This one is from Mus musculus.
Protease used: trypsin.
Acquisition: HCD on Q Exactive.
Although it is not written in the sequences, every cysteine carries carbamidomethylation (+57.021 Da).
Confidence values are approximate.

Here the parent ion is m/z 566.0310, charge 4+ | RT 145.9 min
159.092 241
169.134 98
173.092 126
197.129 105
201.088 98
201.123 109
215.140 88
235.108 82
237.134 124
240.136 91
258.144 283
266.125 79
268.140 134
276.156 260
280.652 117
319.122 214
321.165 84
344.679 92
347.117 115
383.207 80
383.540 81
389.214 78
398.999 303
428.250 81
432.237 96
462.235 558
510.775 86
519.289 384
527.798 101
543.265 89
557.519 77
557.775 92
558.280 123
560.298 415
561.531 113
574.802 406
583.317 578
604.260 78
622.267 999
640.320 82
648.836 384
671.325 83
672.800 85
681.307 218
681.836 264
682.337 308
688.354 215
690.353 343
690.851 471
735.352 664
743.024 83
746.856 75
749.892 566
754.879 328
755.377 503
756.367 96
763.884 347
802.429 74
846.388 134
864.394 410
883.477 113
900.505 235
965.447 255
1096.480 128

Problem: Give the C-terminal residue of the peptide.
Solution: The residue is lysine (K).

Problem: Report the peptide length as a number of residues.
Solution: 17 amino acid residues.

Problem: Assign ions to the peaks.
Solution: 159.092: imm W; 237.134: int(VH); 258.144: y2-H2O; 266.125: int(HQ); 268.140: b2-NH3; 276.156: y2; 280.652: b4++; 319.122: int(CW-CO); 344.679: b5++; 347.117: int(CW); 389.214: b9+++; 432.237: b3; 462.235: y3; 510.775: b8-NH3++; 519.289: b8++; 543.265: b4-NH3; 560.298: b4; 561.531: p-H2O++++; 574.802: b9-NH3++; 583.317: b9++; 604.260: y4-H2O; 622.267: y4; 640.320: b10-NH3++; 648.836: b10++; 671.325: b5-NH3; 672.800: y10-NH3++; 681.307: y10++; 688.354: b5; 690.353: b11-H2O++; 690.851: b11-NH3++; 735.352: y5; 754.879: b12-H2O++; 755.377: b12-NH3++; 763.884: b12++; 846.388: y6-H2O; 864.394: y6; 883.477: b7-NH3; 900.505: b7; 965.447: y7; 1096.480: y8

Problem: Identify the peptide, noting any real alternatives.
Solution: QRFQQLVHQMTELCWEK
Posterior probability: 99%
Not ruled out: none in contention

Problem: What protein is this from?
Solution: Mitochondrial import inner membrane translocase subunit Tim8 A (Timm8a1, Q9WVA2), residues 30 to 46.

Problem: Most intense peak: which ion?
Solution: m/z 622.267: y4, the last 4 residues (CWEK), charge 1+.

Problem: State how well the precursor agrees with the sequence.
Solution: Expected m/z 566.0293; deviation +3.0 ppm.